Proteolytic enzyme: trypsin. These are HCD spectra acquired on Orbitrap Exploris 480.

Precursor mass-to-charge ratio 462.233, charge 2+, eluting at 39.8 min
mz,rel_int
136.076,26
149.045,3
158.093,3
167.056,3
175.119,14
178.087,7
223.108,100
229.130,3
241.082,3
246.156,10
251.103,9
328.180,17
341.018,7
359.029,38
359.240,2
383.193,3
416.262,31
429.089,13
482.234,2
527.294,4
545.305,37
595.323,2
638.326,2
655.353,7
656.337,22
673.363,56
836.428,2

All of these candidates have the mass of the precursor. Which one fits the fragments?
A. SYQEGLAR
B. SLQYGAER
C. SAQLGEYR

Answer: A
For the b and y ions, the match counts are 8 for A, 2 for B and 3 for C.

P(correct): 0.99
Explained peaks: 175.119 is y1, 246.156 is y2, 359.240 is y3, 416.262 is y4, 545.305 is y5, 673.363 is y6, 836.428 is y7, 251.103 is b2, 158.093 is y1-NH3, 229.130 is y2-NH3, 527.294 is y5-H2O, 655.353 is y6-H2O, 656.337 is y6-NH3, 328.180 is y6-H2O(2+), 223.108 is a2, 136.076 is immonium Y